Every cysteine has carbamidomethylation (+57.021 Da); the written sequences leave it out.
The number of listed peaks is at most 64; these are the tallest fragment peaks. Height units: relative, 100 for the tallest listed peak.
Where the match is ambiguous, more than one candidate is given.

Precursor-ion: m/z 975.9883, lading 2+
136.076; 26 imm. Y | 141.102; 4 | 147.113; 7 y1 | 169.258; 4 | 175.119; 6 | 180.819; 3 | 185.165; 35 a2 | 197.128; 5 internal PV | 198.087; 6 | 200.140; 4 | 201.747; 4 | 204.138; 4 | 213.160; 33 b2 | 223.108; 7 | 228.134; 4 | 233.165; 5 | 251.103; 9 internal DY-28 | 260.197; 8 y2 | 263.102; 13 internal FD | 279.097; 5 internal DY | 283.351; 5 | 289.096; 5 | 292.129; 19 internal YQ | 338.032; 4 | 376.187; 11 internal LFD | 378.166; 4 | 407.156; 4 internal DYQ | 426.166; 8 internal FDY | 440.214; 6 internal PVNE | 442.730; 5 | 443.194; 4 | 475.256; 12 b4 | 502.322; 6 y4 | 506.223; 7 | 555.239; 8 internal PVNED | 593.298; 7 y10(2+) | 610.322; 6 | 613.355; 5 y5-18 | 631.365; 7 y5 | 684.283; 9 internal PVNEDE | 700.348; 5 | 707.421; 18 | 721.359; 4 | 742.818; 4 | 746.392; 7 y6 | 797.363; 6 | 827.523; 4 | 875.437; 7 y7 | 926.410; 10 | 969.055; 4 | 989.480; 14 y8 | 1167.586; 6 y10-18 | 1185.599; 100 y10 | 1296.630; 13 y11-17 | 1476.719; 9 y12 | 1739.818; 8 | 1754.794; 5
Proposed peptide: VLFDYQPVNEDELELK
Confidence: 99%
Modifications: none; Formula: C89H135N19O30; Explained intensity: 72%; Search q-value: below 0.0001; Neutral mass: 1949.962 Da

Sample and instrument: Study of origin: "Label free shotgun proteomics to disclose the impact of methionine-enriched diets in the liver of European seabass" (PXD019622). The origin of the sample is Dicentrarchus labrax. Sample conditions: material: liver; time: 85 days of feeding. The proteins underwent trypsin digestion. These spectra were measured on Q Exactive.